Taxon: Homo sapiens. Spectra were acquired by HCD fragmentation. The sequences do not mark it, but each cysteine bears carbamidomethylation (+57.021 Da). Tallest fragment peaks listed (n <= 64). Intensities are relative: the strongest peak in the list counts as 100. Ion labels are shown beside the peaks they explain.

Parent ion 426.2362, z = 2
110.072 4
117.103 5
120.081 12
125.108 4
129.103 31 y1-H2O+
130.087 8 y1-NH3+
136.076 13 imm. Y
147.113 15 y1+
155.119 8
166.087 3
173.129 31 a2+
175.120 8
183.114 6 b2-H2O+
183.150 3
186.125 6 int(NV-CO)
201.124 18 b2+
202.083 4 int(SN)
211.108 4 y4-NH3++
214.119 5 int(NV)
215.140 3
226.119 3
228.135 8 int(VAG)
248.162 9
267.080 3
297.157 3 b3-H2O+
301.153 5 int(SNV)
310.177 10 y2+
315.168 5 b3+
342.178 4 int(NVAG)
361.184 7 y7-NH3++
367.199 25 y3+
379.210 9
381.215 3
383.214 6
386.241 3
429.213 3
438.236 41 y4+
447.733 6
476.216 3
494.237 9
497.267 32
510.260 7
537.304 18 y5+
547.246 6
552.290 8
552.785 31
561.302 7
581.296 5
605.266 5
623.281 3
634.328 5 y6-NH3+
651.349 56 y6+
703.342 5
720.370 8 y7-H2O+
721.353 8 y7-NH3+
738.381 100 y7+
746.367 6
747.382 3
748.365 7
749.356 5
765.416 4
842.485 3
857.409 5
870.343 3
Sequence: LSNVAGYK
Confidence in the match: 0.99
Alternative assignments: none in contention
Theoretical neutral mass: 850.4549 Da
Mass error: +3.5 ppm
Explained intensity: 64%
Cleavages seen: 7 of 7
Protein: Protein kinase C and casein kinase substrate in neurons protein 2 (PACSIN2, Q9UNF0)
Protein positions: 257-264
Taxon: Homo sapiens
Residues the ladder does not order: none